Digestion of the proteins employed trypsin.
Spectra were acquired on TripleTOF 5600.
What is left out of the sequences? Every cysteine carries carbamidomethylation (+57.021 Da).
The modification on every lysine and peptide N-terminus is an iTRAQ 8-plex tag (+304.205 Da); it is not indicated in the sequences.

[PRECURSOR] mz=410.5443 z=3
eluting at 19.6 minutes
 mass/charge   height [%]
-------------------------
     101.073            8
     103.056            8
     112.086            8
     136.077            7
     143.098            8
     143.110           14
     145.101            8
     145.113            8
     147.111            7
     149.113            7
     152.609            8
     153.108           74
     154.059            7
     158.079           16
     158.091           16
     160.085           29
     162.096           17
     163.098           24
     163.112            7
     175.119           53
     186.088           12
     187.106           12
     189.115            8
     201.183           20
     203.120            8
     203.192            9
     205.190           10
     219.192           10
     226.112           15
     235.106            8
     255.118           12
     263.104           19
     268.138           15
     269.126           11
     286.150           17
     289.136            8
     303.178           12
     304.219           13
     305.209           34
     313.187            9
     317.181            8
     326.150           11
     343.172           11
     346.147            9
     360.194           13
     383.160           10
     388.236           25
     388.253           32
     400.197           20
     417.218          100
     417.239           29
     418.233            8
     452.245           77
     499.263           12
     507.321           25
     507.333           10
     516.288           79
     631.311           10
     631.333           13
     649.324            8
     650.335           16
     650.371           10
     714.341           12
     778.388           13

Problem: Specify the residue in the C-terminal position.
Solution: R = arginine.

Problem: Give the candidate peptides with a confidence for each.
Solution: M[+15.9949]FDVGGQR (0.99)

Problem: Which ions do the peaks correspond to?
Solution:
417.218 y4
516.288 y5
452.245 b1
175.119 y1
305.209 intact tag
400.197 y4-NH3
286.150 y2-NH3
158.091 y1-NH3
360.194 y3
778.388 y7
303.178 y2
499.263 y5-NH3
714.341 b3
343.172 y3-NH3
631.311 y6
112.086 R-NH3 immonium

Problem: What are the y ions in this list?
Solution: y1, y2, y3, y4, y5, y6 and y7.